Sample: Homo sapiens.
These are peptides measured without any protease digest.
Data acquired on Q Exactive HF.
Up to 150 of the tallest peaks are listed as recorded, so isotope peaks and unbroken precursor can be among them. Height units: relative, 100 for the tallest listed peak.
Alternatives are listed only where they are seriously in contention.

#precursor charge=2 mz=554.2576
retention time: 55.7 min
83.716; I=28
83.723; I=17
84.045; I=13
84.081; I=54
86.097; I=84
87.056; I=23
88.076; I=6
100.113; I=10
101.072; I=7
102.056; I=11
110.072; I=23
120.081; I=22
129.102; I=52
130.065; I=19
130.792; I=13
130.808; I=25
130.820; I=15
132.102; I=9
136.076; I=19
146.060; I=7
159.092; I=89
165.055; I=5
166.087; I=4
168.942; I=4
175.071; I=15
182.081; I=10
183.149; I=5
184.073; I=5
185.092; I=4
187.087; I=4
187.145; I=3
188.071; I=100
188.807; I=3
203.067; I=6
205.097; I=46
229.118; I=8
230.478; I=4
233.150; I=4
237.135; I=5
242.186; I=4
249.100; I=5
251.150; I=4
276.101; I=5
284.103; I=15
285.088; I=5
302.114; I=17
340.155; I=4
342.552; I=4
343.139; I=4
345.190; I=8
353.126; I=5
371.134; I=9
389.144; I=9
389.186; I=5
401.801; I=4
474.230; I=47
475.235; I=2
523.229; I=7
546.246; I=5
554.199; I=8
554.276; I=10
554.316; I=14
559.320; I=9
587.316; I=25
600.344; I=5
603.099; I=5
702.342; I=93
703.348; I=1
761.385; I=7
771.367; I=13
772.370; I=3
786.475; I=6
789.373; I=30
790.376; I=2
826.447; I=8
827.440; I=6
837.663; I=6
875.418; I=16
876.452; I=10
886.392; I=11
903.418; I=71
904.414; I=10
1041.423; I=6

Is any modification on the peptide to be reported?
Negative.

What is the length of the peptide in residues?
9 amino acid residues.

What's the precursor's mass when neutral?
1106.501 Da; that is (m/z − 1.00728) times 2.

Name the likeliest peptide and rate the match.
RSTELDSNW
Conf.: 99%

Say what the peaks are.
Imm-E-H2O at 84.045 | Imm-L/I at 86.097 | Imm-N at 87.056 | Imm-E at 102.056 | Imm-W at 159.092 | internal DS-CO at 175.071 | y1-H2O at 187.087 | internal DS at 203.067 | y1 at 205.097 | internal LD at 229.118 | y2-NH3 at 302.114 | b3 at 345.190 | y3-NH3 at 389.144 | b4 at 474.230 | b4 13C at 475.235 | a5 at 559.320 | b5 at 587.316 | b6 at 702.342 | b6 13C at 703.348 | a7 at 761.385 | b7-H2O at 771.367 | b7-H2O 13C at 772.370 | b7 at 789.373 | b7 13C at 790.376 | a8 at 875.418 | b8-NH3 at 886.392 | b8 at 903.418 | b8 13C at 904.414

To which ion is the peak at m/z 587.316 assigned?
Assignment for m/z 587.316: b5, i.e. the first 5 residues (RSTEL), charge 1+.

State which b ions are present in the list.
b3, b4, b5, b6, b7 and b8.